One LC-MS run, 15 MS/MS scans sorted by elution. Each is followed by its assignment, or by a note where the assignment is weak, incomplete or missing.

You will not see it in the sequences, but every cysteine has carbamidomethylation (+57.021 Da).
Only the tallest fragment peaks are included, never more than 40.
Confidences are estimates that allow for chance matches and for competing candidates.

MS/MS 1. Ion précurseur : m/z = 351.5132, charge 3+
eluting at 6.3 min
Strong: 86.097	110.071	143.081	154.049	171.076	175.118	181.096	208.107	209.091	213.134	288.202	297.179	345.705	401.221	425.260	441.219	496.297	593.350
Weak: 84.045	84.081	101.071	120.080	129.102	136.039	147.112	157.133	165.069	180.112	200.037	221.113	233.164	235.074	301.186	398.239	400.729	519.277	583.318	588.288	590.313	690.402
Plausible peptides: {"SM[Oxidation]QPPAHLR": "secure"}
Formula: C44H73N15O13S
Precursor mass error: -5.2 ppm
Bonds covered: 7 of 8
Protein's organism: Mus musculus
Measured neutral mass: 1051.518 Da
What each peak is: 593.350: y5, 86.097: imm. L/I, 345.705: y6^2, 171.076: b2-CH4SO, 110.071: imm. H, 297.179: y5^2, 175.118: y1, 288.202: y2, 425.260: y3, 496.297: y4, 401.221: y7-NH3^2, 213.134: y3^2, 235.074: b2, 101.071: imm. Q, 84.045: imm. Q-NH3, 690.402: y6

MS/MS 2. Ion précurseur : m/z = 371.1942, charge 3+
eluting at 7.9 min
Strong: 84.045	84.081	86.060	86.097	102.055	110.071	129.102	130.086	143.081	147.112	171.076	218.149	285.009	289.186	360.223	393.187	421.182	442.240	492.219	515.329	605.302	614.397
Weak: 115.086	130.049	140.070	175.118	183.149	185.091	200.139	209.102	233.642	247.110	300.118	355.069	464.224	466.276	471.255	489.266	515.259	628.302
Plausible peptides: {"ETAHALEAAAK": "secure"}
Formula: C47H78N14O17
Precursor mass error: -5.5 ppm
Bonds covered: 5 of 10
Protein's organism: Mus musculus
Measured neutral mass: 1110.561 Da
What each peak is: 86.097: imm. L/I, 84.081: imm. K-NH3, 129.102: y1-H2O, 492.219: b5-H2O, 421.182: b4-H2O, 147.112: y1, 84.045: imm. E-H2O, 102.055: a1, 218.149: y2, 360.223: y4, 130.086: y1-NH3, 110.071: imm. H, 289.186: y3, 143.081: internal AA, 605.302: b6-H2O, 209.102: internal AH, 471.255: y5-H2O, 115.086: internal AA-CO, 489.266: y5, 200.139: y2-H2O

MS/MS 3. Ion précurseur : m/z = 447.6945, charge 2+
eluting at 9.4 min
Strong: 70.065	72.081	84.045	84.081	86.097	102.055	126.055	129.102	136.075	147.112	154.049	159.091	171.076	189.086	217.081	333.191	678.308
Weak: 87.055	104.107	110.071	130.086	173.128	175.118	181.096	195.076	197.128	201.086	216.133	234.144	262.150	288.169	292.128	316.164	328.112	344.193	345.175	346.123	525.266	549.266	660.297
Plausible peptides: {"SEETDWK": "secure"}
Formula: C38H55N9O16
Precursor mass error: -2.5 ppm
Bonds covered: 4 of 6
Protein's organism: Mus musculus
Measured neutral mass: 893.374 Da
What each peak is: 189.086: a2, 129.102: y1-H2O, 333.191: y2, 84.081: imm. K-NH3, 217.081: b2, 102.055: imm. E, 84.045: imm. E-H2O, 147.112: y1, 159.091: imm. W, 678.308: y5, 130.086: y1-NH3, 549.266: y4, 660.297: y5-H2O, 346.123: b3, 328.112: b3-H2O, 316.164: y2-NH3

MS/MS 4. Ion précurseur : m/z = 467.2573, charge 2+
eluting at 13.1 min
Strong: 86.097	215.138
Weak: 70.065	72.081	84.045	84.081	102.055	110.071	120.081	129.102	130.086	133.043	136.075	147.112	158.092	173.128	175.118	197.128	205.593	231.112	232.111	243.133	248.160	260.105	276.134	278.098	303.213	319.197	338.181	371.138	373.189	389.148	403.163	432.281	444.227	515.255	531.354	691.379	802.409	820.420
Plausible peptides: {"LECVLATK": "secure"}
Formula: C40H72N10O13S
Precursor mass error: -0.1 ppm
Bonds covered: 7 of 7
Protein's organism: Mus musculus
Measured neutral mass: 932.500 Da
What each peak is: 86.097: imm. L/I, 215.138: a2, 691.379: y6, 72.081: imm. V, 432.281: y4, 319.197: y3, 147.112: y1, 129.102: y1-H2O, 248.160: y2, 260.105: internal CV, 84.081: imm. K-NH3, 243.133: b2, 102.055: imm. E, 373.189: internal CVL, 232.111: internal CV-CO, 133.043: imm. C(cam), 820.420: y7, 130.086: y1-NH3, 84.045: imm. E-H2O, 371.138: internal ECV-H2O, 389.148: internal ECV, 444.227: internal CVLA, 802.409: y7-H2O, 403.163: b3

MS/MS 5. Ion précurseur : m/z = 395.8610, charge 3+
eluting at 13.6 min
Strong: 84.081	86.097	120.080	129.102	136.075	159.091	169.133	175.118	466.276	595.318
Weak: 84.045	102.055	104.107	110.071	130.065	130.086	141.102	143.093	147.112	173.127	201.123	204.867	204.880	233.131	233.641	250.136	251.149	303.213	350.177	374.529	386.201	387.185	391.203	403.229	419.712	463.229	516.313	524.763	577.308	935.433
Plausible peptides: {"M[Oxidation]LSGWEYKR": "secure"}
Formula: C53H80N14O15S
Precursor mass error: -3.1 ppm
Bonds covered: 7 of 8
Protein's organism: Mus musculus
Measured neutral mass: 1184.561 Da
What each peak is: 86.097: imm. L/I, 175.118: y1, 159.091: imm. W, 136.075: imm. Y, 466.276: y3, 595.318: y4, 84.081: imm. K-NH3, 303.213: y2, 233.641: y3^2, 84.045: imm. E-H2O, 201.123: internal LS, 463.229: y7^2, 102.055: imm. E, 233.131: a2, 419.712: y6^2, 374.529: precursor-CH4SO^3, 577.308: y4-H2O, 391.203: y5^2, 173.127: internal LS-CO

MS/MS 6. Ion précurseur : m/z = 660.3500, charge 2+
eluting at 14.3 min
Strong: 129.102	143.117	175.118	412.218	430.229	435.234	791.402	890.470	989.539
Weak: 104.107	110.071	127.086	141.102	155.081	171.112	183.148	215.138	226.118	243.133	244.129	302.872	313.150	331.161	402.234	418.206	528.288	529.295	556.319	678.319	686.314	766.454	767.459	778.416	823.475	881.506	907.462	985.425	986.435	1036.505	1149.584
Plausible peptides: {"SDKVVIQDPYR": "secure"}
Formula: C58H94N16O19
Precursor mass error: -2.0 ppm
Bonds covered: 6 of 10
Protein's organism: Mus musculus
Measured neutral mass: 1318.685 Da
What each peak is: 890.470: y7, 435.234: y3, 430.229: b4, 989.539: y8, 791.402: y6, 175.118: y1, 412.218: b4-H2O, 529.295: b5, 313.150: b3-H2O, 678.319: y5, 331.161: b3, 402.234: a4, 244.129: internal DK, 418.206: y3-NH3

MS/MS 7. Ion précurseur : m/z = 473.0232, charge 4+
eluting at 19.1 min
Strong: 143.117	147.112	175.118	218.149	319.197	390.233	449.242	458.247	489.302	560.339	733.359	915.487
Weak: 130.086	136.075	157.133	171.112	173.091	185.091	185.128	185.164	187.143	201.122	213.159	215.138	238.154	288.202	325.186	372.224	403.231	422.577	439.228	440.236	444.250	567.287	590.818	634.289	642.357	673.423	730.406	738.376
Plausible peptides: {"RKEVETTALSTIAVATAK": "secure"}
Formula: C81H145N23O28
Precursor mass error: +0.4 ppm
Bonds covered: 9 of 17
Protein's organism: Mus musculus
Measured neutral mass: 1888.064 Da
What each peak is: 560.339: y6, 390.233: y4, 489.302: y5, 458.247: b8^2, 319.197: y3, 218.149: y2, 449.242: b8-H2O^2, 147.112: y1, 915.487: b8, 143.117: internal AV-CO, 673.423: y7, 185.128: internal AL, 171.112: internal AV, 130.086: y1-NH3, 372.224: y4-H2O, 215.138: internal TI, 187.143: internal TI-CO, 173.091: internal TA, 157.133: internal AL-CO, 201.122: y2-NH3, 642.357: b5

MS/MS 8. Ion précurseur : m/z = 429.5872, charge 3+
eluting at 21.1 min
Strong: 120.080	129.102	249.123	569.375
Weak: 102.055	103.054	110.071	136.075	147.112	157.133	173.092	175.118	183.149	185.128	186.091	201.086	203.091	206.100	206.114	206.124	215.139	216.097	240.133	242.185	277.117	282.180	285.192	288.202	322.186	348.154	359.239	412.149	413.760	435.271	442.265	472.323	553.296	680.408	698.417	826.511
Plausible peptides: {"FEALKEPLAIR": "secure"}
Formula: C60H99N15O16
Precursor mass error: +0.3 ppm
Bonds covered: 9 of 10
Protein's organism: Mus musculus
Measured neutral mass: 1285.740 Da
What each peak is: 120.080: imm. F, 569.375: y5, 249.123: a2, 698.417: y6, 359.239: y3, 175.118: y1, 826.511: y7, 157.133: internal AL-CO, 277.117: b2, 201.086: internal EA, 102.055: imm. E, 472.323: y4, 442.265: internal EALK, 348.154: b3, 242.185: internal LK, 680.408: y6-H2O, 413.760: y7^2, 285.192: y5^2, 173.092: internal EA-CO, 185.128: internal AL, 282.180: internal PLA, 288.202: y2

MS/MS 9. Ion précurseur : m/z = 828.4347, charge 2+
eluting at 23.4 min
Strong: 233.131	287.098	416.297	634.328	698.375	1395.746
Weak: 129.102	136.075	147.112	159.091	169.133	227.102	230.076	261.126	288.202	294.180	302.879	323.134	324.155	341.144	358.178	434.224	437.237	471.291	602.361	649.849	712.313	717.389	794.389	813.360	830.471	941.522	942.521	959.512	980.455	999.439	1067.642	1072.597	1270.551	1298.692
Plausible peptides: {"M[Oxidation]LPPEIELDADLRK": "secure"}
Formula: C72H122N18O24S
Precursor mass error: -3.1 ppm
Bonds covered: 9 of 13
Protein's organism: Mus musculus
Measured neutral mass: 1654.855 Da
What each peak is: 698.375: y12^2, 233.131: a2, 416.297: y3, 1395.746: y12, 1298.692: y11, 649.849: y11^2, 602.361: y5, 129.102: y1-H2O, 324.155: internal PPE, 959.512: y8, 1072.597: y9, 227.102: internal PE, 294.180: b3-CH4SO, 358.178: b3, 261.126: b2, 147.112: y1, 830.471: y7, 717.389: y6, 437.237: internal LPPE

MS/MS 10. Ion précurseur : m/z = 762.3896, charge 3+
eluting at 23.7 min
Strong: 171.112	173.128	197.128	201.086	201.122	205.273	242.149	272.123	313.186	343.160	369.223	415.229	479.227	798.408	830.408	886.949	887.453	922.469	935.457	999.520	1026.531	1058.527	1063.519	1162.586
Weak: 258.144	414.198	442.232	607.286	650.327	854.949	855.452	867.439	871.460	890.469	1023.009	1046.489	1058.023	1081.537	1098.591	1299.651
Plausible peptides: {"AVAAEALSTATHVQSQLQGM[Oxidation]QK": "secure"}
Formula: C95H161N29O34S
Precursor mass error: -0.5 ppm
Bonds covered: 12 of 21
Protein's organism: Mus musculus
Measured neutral mass: 2284.147 Da
What each peak is: 171.112: b2, 242.149: b3, 272.123: internal AAE, 343.160: internal AAEA, 201.086: internal AE, 830.408: y15^2, 479.227: y4, 173.128: internal LS-CO, 1063.519: y9, 887.453: y16^2+i, 922.469: y17^2, 798.408: y15-CH4SO^2, 935.457: y8, 1162.586: y10, 1058.527: y20^2+i, 886.949: y16^2, 999.520: y9-CH4SO, 313.186: b4, 201.122: internal LS, 415.229: y4-CH4SO, 855.452: y16-CH4SO^2+i, 258.144: y2-NH3, 890.469: y17-CH4SO^2, 1299.651: y11, 1058.023: y20^2, 854.949: y16-CH4SO^2, 607.286: y5, 1098.591: y10-CH4SO, 871.460: y8-CH4SO, 650.327: y11^2, 1046.489: y9-NH3, 442.232: b5

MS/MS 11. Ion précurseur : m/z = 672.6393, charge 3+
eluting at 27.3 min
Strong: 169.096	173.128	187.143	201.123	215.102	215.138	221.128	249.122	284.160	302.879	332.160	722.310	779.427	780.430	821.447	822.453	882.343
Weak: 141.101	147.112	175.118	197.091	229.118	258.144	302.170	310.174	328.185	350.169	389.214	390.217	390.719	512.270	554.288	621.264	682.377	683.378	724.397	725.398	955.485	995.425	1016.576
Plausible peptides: {"SLTIADAGEYLCTCGQEK": "probable"}
Formula: C83H134N22O32S2
Precursor mass error: -0.8 ppm
Bonds covered: 7 of 17
Protein's organism: Mus musculus
Measured neutral mass: 2014.896 Da
What each peak is: 173.128: a2, 882.343: y7, 201.123: b2, 284.160: b3-H2O, 722.310: y6, 147.112: y1, 302.170: b3, 621.264: y5, 258.144: y2-H2O, 995.425: y8

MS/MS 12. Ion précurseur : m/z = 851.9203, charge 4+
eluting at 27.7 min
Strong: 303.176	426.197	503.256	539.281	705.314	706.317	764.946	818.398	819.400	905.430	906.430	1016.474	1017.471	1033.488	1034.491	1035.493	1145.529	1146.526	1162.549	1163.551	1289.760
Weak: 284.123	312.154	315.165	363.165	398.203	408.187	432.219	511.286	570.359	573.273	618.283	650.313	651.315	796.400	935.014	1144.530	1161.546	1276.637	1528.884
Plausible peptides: {"DVVM[Oxidation]TDTSITEEQAGPGEPAAPFFISKPVVQK": "uncertain"}
Measured neutral mass: 3403.652 Da
What each peak is: 764.946: y14^2, 1289.760: y11, 1144.530: b11-CH4SO, 1528.884: y14, 570.359: y5, 935.014: y18^2

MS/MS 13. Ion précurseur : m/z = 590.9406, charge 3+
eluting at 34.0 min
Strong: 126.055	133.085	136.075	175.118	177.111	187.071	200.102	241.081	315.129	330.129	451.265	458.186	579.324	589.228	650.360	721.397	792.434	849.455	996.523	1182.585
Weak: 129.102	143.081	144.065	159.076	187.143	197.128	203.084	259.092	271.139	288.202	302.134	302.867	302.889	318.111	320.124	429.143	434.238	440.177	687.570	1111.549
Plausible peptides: {"[Acetyl]-TDAQMADFGAAAQYLR": "secure"}
Formula: C76H115N21O26S
Precursor mass error: -2.4 ppm
Bonds covered: 15 of 15
Protein's organism: Mus musculus
Measured neutral mass: 1769.800 Da
What each peak is: 650.360: y5, 241.081: b2-H2O, 721.397: y6, 849.455: y8, 579.324: y4, 330.129: b3, 175.118: y1, 451.265: y3, 792.434: y7, 200.102: internal AQ, 996.523: y9, 315.129: internal DAQ, 1182.585: y11, 458.186: b4, 589.228: b5, 136.075: imm. Y, 187.071: internal DA, 159.076: internal DA-CO, 302.134: a3, 1111.549: y10, 288.202: y2, 144.065: b1, 259.092: b2, 434.238: y3-NH3, 440.177: b4-H2O, 203.084: internal MA, 318.111: internal MAD, 143.081: internal AA, 271.139: internal AAQ, 320.124: internal DFG

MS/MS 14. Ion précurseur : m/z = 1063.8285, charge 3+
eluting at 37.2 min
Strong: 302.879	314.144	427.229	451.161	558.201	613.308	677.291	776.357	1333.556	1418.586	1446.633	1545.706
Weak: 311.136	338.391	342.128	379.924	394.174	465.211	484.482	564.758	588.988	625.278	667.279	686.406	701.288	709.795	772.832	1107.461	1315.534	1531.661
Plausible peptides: {"AQNLWGESTCAAELLVLPEDTDVPDASCK": "probable"}
Formula: C135H213N35O50S2
Precursor mass error: -0.2 ppm
Bonds covered: 12 of 28
Protein's organism: Mus musculus
Measured neutral mass: 3188.464 Da
What each peak is: 677.291: y6, 1333.556: y12, 1418.586: b13, 558.201: internal PEDTD, 1446.633: y13, 314.144: b3, 776.357: y7, 613.308: b5, 427.229: b4, 1545.706: y14, 1107.461: y10, 342.128: internal PED, 667.279: y12^2, 1315.534: y12-H2O, 394.174: y3, 465.211: y4

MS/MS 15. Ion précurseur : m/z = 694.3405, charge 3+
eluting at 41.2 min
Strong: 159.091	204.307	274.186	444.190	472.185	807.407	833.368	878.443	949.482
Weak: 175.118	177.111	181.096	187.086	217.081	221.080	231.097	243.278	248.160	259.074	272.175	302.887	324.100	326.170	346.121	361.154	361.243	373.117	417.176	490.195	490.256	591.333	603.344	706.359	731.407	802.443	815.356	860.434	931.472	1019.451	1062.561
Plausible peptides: {"EM[Oxidation]NVLTEWLAATDTELTK": "secure"}
Formula: C90H145N21O33S
Precursor mass error: -1.8 ppm
Bonds covered: 10 of 17
Protein's organism: Mus musculus
Measured neutral mass: 2080.000 Da
What each peak is: 159.091: imm. W, 949.482: y9, 878.443: y8, 807.407: y7, 833.368: b7, 472.185: b4-H2O, 931.472: y9-H2O, 373.117: b3-H2O, 361.243: y3, 591.333: y5, 706.359: y6, 248.160: y2, 1019.451: b8, 815.356: b7-H2O, 490.195: b4, 259.074: b2-H2O, 231.097: internal TE, 1062.561: y10, 346.121: internal DTE, 217.081: internal TD, 860.434: y8-H2O, 417.176: internal TEW, 361.154: internal M[Oxidation]NV

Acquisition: The analysed material came from Mus musculus. The digest was prepared with trypsin. Spectra were recorded on Q Exactive using HCD fragmentation.